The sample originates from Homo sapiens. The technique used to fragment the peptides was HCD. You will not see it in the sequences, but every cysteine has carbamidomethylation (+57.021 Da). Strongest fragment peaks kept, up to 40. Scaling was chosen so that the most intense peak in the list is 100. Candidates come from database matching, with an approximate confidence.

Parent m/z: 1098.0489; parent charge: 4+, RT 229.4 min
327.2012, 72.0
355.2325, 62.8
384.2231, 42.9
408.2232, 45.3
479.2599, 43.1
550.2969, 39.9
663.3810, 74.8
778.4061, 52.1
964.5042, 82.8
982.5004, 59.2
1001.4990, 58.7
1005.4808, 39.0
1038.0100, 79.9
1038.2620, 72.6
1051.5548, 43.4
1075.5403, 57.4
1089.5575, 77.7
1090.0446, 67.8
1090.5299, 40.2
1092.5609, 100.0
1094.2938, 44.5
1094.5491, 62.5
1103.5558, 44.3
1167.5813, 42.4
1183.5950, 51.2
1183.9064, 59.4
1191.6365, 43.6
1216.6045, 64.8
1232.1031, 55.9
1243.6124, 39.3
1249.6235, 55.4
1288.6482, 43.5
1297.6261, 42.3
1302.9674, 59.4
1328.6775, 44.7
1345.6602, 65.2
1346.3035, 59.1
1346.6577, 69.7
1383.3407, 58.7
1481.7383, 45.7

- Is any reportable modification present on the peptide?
  None.

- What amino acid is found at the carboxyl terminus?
  K = lysine.

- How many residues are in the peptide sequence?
  The peptide is 38 residues long.

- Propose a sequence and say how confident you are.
  1) LQIQCVVEDDKVGTDLLEEEITKFEEHVQSVDIAAFNK, 99%

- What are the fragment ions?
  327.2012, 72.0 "?"
355.2325, 62.8 "b3"
384.2231, 42.9 "?"
408.2232, 45.3 "y3"
479.2599, 43.1 "y4"
550.2969, 39.9 "y5"
663.3810, 74.8 "y6"
778.4061, 52.1 "y7"
964.5042, 82.8 "y9"
982.5004, 59.2 "?"
1001.4990, 58.7 "?"
1005.4808, 39.0 "?"
1038.0100, 79.9 "?"
1038.2620, 72.6 "?"
1051.5548, 43.4 "?"
1075.5403, 57.4 "y10-NH3"
1089.5575, 77.7 "?"
1090.0446, 67.8 "?"
1090.5299, 40.2 "?"
1092.5609, 100.0 "y10"
1094.2938, 44.5 "?"
1094.5491, 62.5 "y19-NH3 2+"
1103.5558, 44.3 "?"
1167.5813, 42.4 "y20 2+"
1183.5950, 51.2 "?"
1183.9064, 59.4 "?"
1191.6365, 43.6 "y11"
1216.6045, 64.8 "y32 3+"
1232.1031, 55.9 "y21 2+"
1243.6124, 39.3 "?"
1249.6235, 55.4 "y33 3+"
1288.6482, 43.5 "y22 2+"
1297.6261, 42.3 "?"
1302.9674, 59.4 "y34 3+"
1328.6775, 44.7 "?"
1345.6602, 65.2 "y35 3+"
1346.3035, 59.1 "?"
1346.6577, 69.7 "?"
1383.3407, 58.7 "y36 3+"
1481.7383, 45.7 "y26 2+"